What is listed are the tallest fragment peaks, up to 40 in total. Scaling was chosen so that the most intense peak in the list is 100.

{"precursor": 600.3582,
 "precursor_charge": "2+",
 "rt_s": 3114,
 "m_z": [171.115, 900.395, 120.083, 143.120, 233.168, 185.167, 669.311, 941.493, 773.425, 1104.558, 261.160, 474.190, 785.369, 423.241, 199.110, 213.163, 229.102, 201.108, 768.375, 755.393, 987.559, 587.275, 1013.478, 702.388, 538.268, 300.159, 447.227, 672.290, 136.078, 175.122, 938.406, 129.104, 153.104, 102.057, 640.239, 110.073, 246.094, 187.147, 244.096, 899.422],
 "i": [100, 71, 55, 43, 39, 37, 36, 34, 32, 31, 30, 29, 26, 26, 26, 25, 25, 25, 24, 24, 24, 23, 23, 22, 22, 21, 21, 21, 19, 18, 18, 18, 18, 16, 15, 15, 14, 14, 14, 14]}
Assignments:
- 102.057: immonium E
- 129.104: y(1)-H2O
- 185.167: a(2)
- 213.163: b(2)
- 447.227: y(4)
- 702.388: y(7)
- 773.425: y(8)
- 987.559: y(10)
Candidate: VLTLAAALNEGK
Certainty: 90%
Modifications: none | Chemical formula: C53H94N14O17 | Calculated mass: 1198.6921 Da | Mass error: +8.1 ppm | Share of listed intensity explained: 18% | Cleavages seen: 4 of 11 | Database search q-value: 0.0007 | Neutral mass: 1198.702 Da

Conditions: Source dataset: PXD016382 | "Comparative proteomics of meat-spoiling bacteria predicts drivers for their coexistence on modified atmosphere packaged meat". Sample details: material: bacterial cells; medium: meat simulation medium; time: exponential growth phase. Proteins were cut into peptides with trypsin. How were the spectra acquired? On Q Exactive HF-X, using HCD.